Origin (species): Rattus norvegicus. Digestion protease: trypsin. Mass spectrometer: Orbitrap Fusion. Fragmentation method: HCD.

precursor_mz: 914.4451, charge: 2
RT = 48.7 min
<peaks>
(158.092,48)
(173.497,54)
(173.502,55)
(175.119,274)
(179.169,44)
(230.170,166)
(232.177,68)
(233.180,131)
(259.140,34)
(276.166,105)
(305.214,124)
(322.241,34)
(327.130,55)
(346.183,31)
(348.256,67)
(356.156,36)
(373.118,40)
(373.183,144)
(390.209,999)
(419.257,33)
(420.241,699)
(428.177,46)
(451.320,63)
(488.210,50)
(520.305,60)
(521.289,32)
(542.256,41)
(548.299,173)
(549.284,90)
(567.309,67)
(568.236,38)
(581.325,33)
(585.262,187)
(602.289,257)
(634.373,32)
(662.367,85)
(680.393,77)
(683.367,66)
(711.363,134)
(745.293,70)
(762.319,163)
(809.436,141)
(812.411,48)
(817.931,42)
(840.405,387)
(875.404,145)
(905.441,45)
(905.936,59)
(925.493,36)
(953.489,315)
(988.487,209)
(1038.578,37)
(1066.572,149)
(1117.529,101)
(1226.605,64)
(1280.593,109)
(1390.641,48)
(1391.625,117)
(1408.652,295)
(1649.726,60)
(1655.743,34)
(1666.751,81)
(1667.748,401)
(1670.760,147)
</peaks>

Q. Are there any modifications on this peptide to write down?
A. Yes, as follows: a TMTpro tag on the N-terminus and carbamidomethylation on C7.

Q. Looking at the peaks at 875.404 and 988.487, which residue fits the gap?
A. The gap equals 113.083 and corresponds to leucine or isoleucine (L/I), which has a residue mass of 113.084.

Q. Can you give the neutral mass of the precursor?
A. 1826.876 Da, where the mass equals 2 times (m/z − 1.00728).

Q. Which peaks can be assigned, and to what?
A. y1 +R (175.119) | y2 +T (276.166) | y3 +N (390.209) | y5 +PD (602.289) | y6 +C(cam) (762.319) | y7 +L (875.404) | y8 +L (988.487) | y9 +E (1117.529) | y10 +Y (1280.593) | y11 +Q (1408.652) | b1 +(tmtpro)-D (420.241) | b2 +Q (548.299) | b3 +Y (711.363) | b4 +E (840.405) | b5 +L (953.489) | b6 +L (1066.572) | b7 +C(cam) (1226.605) | y1-NH3 (158.092) | y2-NH3 (259.140) | y3-NH3 (373.183) | y4-NH3 (488.210) | y5-NH3 (585.262) | y6-NH3 (745.293) | y11-H2O (1390.641) | y11-NH3 (1391.625) | a2 (520.305) | a3 (683.367) | a4 (812.411) | a5 (925.493) | a6 (1038.578) | p-H2O^2+ (905.441) | p-NH3^2+ (905.936) | internal-PDN (327.130) | internal-C(cam)PD (373.118) | internal-PDNT (428.177) | cleaved tag (305.214)

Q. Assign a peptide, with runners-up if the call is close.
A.
1. (tmtpro)-DQYELLC(cam)PDNTR [99%]

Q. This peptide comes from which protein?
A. Inhibitor of carbonic anhydrase (Inhca, A0ABK0LXQ3), residues 348 to 359; it is shared, with other genes numbering 1.

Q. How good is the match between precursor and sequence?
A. The m/z calculates to 914.4470, so the error is -2.0 ppm.